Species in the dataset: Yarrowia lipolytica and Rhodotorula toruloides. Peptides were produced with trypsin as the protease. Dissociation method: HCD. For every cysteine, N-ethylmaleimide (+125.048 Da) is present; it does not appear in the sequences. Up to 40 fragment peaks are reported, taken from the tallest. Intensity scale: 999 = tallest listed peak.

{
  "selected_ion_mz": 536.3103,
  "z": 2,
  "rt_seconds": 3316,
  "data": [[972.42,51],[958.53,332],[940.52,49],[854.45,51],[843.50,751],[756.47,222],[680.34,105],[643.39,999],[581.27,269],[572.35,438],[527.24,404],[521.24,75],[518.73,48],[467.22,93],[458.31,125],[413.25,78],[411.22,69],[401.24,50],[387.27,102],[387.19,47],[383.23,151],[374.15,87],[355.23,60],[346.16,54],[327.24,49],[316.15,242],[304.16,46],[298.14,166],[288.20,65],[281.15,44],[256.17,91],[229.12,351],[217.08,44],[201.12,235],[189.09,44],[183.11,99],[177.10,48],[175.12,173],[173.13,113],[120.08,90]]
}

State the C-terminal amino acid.
Arginine, R.

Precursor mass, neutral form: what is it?
In daltons, 1070.606, from (m/z − 1.00728) × 2.

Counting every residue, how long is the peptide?
It has 10 residues.

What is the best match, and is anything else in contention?
LDSLANAVIR
Probability correct: 0.99

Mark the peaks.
{"175.12": "y1", "201.12": "a2", "229.12": "b2", "288.20": "y2", "298.14": "b3-18", "316.15": "b3", "387.19": "internal DSLA", "387.27": "y3", "411.22": "b4-18", "413.25": "y8-18^2", "458.31": "y4", "572.35": "y5", "643.39": "y6", "756.47": "y7", "843.50": "y8", "940.52": "y9-18", "958.53": "y9"}

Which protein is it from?
NADH:ubiquinone reductase (non-electrogenic) (RHTO0S_03e08020g, A0A061AL67, Rhodotorula toruloides), residues 509 to 518; it is shared, with other genes numbering 2.